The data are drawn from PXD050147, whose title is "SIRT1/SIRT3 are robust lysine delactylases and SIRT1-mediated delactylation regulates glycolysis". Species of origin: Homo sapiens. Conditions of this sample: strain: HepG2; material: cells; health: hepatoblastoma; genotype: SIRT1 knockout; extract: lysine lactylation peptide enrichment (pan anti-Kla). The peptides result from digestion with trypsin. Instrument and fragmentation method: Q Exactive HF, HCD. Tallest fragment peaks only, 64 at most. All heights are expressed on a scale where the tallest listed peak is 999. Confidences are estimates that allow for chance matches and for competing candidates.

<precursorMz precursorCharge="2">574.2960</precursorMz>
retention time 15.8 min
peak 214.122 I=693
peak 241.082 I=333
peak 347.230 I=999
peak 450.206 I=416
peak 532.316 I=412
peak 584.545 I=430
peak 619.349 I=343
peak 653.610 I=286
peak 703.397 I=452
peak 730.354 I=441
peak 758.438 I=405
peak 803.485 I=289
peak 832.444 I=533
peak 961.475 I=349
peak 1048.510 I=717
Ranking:
  VSEEENLK(+72.02)K (medium, 65%)
  VSEEENLKK(+72.02) (very low, 5%)
  something else (very low, 30%)
Same sequence; the site is what is uncertain.
Fragment ions for the first candidate: y2+ (347.230), y5+ (703.397), y6+ (832.444), y7+ (961.475), y8+ (1048.510)